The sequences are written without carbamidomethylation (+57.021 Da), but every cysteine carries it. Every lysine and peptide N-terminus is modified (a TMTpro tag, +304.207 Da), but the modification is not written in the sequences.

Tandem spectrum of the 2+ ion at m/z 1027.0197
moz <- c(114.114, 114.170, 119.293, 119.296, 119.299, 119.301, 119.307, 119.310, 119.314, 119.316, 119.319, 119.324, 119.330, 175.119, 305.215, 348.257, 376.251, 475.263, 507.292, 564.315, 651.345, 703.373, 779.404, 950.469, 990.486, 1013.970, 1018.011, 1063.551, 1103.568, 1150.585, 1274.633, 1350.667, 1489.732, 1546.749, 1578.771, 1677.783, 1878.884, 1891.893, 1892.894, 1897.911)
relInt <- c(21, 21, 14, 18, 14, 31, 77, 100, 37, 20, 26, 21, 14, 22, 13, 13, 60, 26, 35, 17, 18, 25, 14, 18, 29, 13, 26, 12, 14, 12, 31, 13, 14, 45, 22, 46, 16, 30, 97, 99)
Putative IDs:
- AMGSQGNLSAEVEQATR	99%
Formula: C77[13C]7H142N24[15N]2O31S | Precursor error: +0.9 ppm | Matched intensity: 44% | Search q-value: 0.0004 | Organism: Mus musculus
Identified fragments: y1 175.119, whole tag 305.215, a1 348.257, b1 376.251, y4 475.263, b2 507.292, b3 564.315, b4 651.345, y6 703.373, b5 779.404, b7 950.469, y9 990.486, p-H2O 2+ 1018.011, b8 1063.551, y10 1103.568, b9 1150.585, y12 1274.633, b11 1350.667, y14 1489.732, y15 1546.749, b13 1578.771, y16 1677.783

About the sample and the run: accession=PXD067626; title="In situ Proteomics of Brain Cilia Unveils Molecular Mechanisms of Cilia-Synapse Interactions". Sampled organism(s): Mus musculus. For digestion, trypsin was used. How were the ions fragmented? By HCD.